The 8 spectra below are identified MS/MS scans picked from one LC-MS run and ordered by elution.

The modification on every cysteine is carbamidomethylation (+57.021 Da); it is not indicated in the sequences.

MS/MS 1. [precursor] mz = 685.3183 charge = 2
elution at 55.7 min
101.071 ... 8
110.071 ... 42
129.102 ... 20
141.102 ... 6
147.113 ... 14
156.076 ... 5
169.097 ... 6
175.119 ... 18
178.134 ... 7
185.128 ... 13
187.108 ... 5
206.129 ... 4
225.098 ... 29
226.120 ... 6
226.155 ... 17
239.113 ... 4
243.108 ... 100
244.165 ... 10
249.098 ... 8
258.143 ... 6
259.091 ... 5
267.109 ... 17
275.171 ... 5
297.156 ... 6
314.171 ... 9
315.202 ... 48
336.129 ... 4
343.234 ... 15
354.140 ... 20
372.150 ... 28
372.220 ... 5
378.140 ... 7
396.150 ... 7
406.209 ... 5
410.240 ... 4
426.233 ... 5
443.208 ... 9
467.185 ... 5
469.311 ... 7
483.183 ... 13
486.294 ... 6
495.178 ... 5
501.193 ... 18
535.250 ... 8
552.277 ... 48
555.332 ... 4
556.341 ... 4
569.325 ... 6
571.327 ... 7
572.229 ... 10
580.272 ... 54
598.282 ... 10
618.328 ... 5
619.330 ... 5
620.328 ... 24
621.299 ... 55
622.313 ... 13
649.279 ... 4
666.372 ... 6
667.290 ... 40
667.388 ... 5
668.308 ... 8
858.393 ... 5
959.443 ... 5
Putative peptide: APNQTDQGDAAGPK
Estimated confidence: 0.90
Runners-up: none
Molecular formula: C55H88N18O23
Mass error: -3.6 ppm
Protein: Enolase-phosphatase E1 (si:ch211-137a8.4, X1WH50)
Interpreted peaks: 101.07: imm Q, 129.10: y1-H2O, 141.10: a2, 147.11: y1, 169.10: b2, 226.16: y2-H2O, 244.17: y2, 372.22: y4, 426.23: y5-NH3, 535.25: y11-H2O^2, 598.28: y7-NH3, 858.39: y9, 959.44: y10

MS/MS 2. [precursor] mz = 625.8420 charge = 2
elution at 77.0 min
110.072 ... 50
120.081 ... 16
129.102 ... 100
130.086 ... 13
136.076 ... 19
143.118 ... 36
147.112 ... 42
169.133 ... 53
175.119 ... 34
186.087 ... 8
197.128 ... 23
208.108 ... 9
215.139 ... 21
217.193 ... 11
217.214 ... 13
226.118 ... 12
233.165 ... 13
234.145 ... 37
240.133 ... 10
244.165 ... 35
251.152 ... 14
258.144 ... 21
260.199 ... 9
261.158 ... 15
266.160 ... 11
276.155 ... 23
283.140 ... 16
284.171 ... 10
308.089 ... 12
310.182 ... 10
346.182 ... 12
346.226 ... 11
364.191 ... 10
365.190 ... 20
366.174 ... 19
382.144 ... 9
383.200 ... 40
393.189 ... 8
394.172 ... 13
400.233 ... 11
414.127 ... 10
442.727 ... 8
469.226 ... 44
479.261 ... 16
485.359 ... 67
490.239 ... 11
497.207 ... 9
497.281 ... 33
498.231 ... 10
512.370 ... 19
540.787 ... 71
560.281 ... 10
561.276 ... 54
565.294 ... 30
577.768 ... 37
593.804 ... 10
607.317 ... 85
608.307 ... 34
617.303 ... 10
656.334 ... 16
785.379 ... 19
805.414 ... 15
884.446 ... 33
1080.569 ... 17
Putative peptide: GIPVVEHKDEK
Estimated confidence: 0.99
Runners-up: none
Molecular formula: C55H91N15O18
Mass error: +2.2 ppm
Protein: DNA topoisomerase 2 (top2b, Q1LUT2)
Interpreted peaks: 110.07: imm H, 129.10: y1-H2O, 130.09: y1-NH3, 143.12: a2, 147.11: y1, 258.14: y2-H2O, 276.16: y2, 366.17: internal VEH, 393.19: y6^2, 442.73: y7^2, 479.26: b9-H2O^2, 540.79: y9^2, 656.33: y5, 785.38: y6, 884.45: y7, 1080.57: y9

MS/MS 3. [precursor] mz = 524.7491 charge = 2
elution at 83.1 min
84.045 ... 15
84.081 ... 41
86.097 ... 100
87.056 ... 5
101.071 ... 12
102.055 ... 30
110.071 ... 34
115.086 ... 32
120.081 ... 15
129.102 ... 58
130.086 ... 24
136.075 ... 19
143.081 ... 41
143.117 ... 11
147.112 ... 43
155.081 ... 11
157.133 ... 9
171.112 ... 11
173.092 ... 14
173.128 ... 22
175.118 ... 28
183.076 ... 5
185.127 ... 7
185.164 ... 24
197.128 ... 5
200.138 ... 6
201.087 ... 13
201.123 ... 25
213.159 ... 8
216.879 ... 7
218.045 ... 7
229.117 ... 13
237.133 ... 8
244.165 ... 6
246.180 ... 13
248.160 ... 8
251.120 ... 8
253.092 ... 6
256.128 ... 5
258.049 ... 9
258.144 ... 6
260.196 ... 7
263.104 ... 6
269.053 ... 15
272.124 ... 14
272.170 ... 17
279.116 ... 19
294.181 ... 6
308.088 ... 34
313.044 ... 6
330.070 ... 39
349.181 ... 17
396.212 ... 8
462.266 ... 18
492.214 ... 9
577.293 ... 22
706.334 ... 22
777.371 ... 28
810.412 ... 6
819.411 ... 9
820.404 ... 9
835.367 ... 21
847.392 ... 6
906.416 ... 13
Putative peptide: AAEAEDLSSR
Estimated confidence: 0.99
Runners-up: none
Molecular formula: C41H69N13O19
Mass error: +0.4 ppm
Protein: Golgin subfamily A member 2 (golga2, A1IH00)
Interpreted peaks: 84.05: imm E-H2O, 86.10: imm L/I, 102.06: imm E, 115.09: a2, 143.08: b2, 175.12: y1, 272.12: b3, 349.18: y3, 462.27: y4, 577.29: y5, 706.33: y6, 777.37: y7, 906.42: y8

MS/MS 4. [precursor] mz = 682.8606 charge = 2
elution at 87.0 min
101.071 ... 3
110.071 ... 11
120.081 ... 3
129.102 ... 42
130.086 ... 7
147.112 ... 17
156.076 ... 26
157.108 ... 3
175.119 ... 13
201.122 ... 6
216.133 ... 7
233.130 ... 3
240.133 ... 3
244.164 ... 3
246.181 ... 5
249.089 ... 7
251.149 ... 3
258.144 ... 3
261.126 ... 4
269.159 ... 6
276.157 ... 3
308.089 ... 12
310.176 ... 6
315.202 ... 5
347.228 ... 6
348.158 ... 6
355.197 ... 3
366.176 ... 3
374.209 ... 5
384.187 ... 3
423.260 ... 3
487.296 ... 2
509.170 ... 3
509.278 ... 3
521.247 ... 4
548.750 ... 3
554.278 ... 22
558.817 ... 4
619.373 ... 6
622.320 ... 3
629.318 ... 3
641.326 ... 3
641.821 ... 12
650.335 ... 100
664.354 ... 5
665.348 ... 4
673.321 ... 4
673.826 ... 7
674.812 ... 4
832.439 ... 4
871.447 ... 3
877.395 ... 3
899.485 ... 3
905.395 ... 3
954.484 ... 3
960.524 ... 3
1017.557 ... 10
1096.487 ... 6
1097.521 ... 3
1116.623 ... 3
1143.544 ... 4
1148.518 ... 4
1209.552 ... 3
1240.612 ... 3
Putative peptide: M(+15.99)TVGKDQEITVK
Estimated confidence: 0.99
Runners-up: none
Molecular formula: C57H101N15O21S
Mass error: +3.6 ppm
Protein: Filamin-A isoform X1 (flna, A0A8M3AYA1)
Interpreted peaks: 101.07: imm Q, 129.10: y1-H2O, 130.09: y1-NH3, 147.11: y1, 246.18: y2, 249.09: b2, 347.23: y3, 348.16: b3, 509.28: y9^2, 558.82: y10^2, 832.44: y7, 905.40: b8, 954.48: b9-CH4SO, 960.52: y8, 1017.56: y9, 1116.62: y10

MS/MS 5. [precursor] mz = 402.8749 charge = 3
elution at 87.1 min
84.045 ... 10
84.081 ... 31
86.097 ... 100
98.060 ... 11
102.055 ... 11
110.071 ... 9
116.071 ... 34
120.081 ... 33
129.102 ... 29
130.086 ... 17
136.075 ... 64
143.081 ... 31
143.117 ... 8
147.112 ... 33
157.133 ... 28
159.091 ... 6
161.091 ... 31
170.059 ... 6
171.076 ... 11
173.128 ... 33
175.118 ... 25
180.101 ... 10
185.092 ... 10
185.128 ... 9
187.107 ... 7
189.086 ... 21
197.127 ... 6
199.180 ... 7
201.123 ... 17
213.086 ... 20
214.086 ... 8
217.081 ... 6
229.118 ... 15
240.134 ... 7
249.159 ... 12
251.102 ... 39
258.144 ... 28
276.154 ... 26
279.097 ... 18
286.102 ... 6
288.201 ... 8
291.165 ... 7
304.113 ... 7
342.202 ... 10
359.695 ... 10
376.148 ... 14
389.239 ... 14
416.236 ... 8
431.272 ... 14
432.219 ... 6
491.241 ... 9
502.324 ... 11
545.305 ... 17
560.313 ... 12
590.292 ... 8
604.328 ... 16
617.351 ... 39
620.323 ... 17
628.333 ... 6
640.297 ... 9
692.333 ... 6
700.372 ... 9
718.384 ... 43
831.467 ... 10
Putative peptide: PDYLGTEQRK
Estimated confidence: 0.99
Runners-up: none
Molecular formula: C52H83N15O18
Mass error: -1.0 ppm
Protein: 26S proteasome regulatory subunit 7 (psmc2, Q7T3B1)
Interpreted peaks: 84.05: imm E-H2O, 84.08: imm K-NH3, 86.10: imm L/I, 102.06: imm E, 129.10: y1-H2O, 130.09: y1-NH3, 136.08: imm Y, 147.11: y1, 185.09: a2, 213.09: b2, 359.70: y6^2, 376.15: b3, 416.24: y7^2, 431.27: y3, 560.31: y4, 700.37: y6-H2O, 718.38: y6, 831.47: y7

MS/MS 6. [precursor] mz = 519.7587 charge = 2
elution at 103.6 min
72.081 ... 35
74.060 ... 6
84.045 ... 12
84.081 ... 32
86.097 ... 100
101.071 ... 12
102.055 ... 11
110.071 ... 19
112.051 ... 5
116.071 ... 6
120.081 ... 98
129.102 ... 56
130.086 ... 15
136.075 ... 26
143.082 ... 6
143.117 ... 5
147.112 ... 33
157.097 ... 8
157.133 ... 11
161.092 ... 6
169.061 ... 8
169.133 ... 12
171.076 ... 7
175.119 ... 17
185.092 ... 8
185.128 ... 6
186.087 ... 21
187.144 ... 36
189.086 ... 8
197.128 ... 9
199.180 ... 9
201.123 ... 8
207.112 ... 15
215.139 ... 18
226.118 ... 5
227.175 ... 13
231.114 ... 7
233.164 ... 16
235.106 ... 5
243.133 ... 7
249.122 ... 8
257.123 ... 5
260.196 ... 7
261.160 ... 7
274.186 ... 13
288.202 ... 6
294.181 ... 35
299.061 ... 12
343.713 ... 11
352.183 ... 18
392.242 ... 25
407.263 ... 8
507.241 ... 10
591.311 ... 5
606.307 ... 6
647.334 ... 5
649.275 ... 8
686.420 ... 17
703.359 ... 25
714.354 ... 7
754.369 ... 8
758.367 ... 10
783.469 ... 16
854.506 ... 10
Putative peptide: STFPVDGSTK
Estimated confidence: 0.99
Runners-up: none
Molecular formula: C45H71N11O17
Mass error: -0.1 ppm
Interpreted peaks: 72.08: imm V, 74.06: imm T, 84.08: imm K-NH3, 120.08: imm F, 129.10: y1-H2O, 130.09: y1-NH3, 147.11: y1, 161.09: a2, 171.08: b2-H2O, 189.09: b2, 352.18: y7^2, 507.24: y5, 606.31: y6, 703.36: y7

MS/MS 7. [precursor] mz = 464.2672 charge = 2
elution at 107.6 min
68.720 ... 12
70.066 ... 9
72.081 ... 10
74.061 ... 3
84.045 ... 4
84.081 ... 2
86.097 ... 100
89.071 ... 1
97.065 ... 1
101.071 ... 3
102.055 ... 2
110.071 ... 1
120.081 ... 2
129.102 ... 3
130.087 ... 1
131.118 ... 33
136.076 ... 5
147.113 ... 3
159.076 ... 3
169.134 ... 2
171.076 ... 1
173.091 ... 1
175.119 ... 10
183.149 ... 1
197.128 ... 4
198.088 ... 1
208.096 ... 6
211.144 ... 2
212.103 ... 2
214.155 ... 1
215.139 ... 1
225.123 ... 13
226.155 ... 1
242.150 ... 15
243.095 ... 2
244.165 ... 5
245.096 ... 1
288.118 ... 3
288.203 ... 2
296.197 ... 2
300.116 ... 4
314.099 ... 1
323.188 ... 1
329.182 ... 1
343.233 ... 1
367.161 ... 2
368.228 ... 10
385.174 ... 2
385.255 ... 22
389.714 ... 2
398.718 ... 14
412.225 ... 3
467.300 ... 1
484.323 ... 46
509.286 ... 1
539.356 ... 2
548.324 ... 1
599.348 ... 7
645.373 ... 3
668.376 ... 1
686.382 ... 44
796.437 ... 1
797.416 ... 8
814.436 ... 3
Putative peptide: LQSDVPLR
Estimated confidence: 0.99
Runners-up: none
Molecular formula: C40H70N12O13
Mass error: +1.4 ppm
Protein: Insulin-like growth factor 2 mRNA-binding protein 3 (igf2bp3, Q9PW80)
Interpreted peaks: 70.07: imm P, 72.08: imm V, 84.05: imm Q-NH3, 86.10: imm L/I, 101.07: imm Q, 169.13: internal VP-CO, 175.12: y1, 183.15: internal PL-CO, 197.13: internal VP, 211.14: internal PL, 214.16: a2, 225.12: b2-NH3, 242.15: b2, 288.20: y2, 329.18: b3, 368.23: y3-NH3, 385.26: y3, 398.72: y7-H2O^2, 467.30: y4-NH3, 484.32: y4, 599.35: y5, 668.38: y6-H2O, 686.38: y6, 796.44: y7-H2O, 797.42: y7-NH3, 814.44: y7

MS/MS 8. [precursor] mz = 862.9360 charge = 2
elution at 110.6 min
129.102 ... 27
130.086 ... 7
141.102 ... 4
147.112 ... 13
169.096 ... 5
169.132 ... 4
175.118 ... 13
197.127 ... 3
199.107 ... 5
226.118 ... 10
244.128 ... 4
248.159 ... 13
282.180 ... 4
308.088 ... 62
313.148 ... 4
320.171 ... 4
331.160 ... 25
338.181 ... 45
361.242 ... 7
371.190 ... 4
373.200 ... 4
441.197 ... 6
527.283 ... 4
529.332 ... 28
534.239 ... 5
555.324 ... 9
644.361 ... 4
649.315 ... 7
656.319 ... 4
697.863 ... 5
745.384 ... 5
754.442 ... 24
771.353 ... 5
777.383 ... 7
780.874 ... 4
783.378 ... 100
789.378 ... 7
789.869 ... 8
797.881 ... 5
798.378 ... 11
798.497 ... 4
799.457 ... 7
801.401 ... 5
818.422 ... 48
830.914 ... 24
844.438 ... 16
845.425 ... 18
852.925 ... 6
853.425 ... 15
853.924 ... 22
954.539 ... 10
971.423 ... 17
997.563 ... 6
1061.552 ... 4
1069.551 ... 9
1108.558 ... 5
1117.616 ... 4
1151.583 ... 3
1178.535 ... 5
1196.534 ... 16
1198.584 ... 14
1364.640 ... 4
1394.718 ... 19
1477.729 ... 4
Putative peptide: KSDPVEDAEPQPALTK
Estimated confidence: 0.99
Runners-up: none
Molecular formula: C74H121N19O28
Mass error: -3.1 ppm
Protein: Eukaryotic translation initiation factor 5B (eif5b, A0A8M1QHW9)
Interpreted peaks: 129.10: y1-H2O, 130.09: y1-NH3, 147.11: y1, 199.11: b2-NH3, 248.16: y2, 282.18: internal PAL, 313.15: b3-H2O, 331.16: b3, 361.24: y3, 441.20: internal DPVE, 527.28: b5, 529.33: y5, 656.32: b6, 697.86: y13^2, 754.44: y7, 771.35: b7, 780.87: b15-H2O^2, 853.92: prec-H2O^2, 954.54: y9, 971.42: b9, 1069.55: y10, 1178.54: b11-H2O, 1196.53: b11, 1198.58: y11, 1364.64: b13, 1394.72: y13, 1477.73: b14

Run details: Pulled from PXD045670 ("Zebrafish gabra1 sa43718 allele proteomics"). The sample under study is from Danio rerio. Proteomics of whole brain homogenates from zebrafish larvae carrying the gabra1 sa43718 nonsense allele compared with wildtype siblings. Pools of nine brains per genotype with two biological replicates were analysed to find proteins with abnormal expression after loss of gabra1 function. The sample: material: whole brain homogenate. Digested with trypsin. The spectra were recorded on Q Exactive.